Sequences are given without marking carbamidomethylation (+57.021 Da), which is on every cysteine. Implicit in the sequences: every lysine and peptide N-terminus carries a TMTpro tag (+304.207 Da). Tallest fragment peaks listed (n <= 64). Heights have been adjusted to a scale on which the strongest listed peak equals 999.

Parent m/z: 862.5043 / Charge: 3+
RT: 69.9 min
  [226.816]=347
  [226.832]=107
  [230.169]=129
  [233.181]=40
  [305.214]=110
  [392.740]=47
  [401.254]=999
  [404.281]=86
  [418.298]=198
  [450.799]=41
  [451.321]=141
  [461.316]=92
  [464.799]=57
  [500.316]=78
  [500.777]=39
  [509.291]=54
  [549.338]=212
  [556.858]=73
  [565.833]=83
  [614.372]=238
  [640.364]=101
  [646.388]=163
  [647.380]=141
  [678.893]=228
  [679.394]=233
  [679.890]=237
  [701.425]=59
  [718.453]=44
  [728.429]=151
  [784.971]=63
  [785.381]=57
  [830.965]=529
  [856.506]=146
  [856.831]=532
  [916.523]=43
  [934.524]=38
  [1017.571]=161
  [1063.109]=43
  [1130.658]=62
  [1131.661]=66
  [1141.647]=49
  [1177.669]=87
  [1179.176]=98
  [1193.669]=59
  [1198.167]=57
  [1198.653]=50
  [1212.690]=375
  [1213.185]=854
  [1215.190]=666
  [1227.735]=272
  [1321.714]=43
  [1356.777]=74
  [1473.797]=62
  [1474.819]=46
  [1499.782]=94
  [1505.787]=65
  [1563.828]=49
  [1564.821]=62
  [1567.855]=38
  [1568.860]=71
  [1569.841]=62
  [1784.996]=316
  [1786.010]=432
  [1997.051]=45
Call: RGSLPIALDEVITDGHKR, probability 99%
Mods: only the fixed ones | Molecular formula: C101[13C]14H195N29[15N]4O33 | Precursor mass error: -1.4 ppm | Explained intensity: 55% | Bond coverage: 11 of 17 | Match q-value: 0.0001 | Observed mass: 2584.491 Da | Order taken from the database: G2-L4, P5-I6, G15-R18
Labelled peaks:
401.254: y4++
916.523: y5+
1017.571: y6+
509.291: y6++
1130.658: y7+
565.833: y7++
679.890: y9++
1473.797: y10+
934.524: y14++
1063.109: y17++
461.316: b1+
718.453: b4+
464.799: b6++
500.316: b7++
556.858: b8++
1227.735: b9+
614.372: b9++
1356.777: b10+
678.893: b10++
728.429: b11++
784.971: b12++
1784.996: b14+
392.740: y4-NH3++
500.777: y6-NH3++
1212.690: y8-NH3+
1568.860: y11-H2O+
1569.841: y11-NH3+
701.425: b4-NH3+
856.506: prec-H2O+++
856.831: prec-NH3+++
305.214: cleaved tag
679.394: b10++ isotope
1131.661: y7+ isotope
1786.010: b14+ isotope

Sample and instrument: Digestion was done with trypsin. The instrument was Orbitrap Fusion Lumos.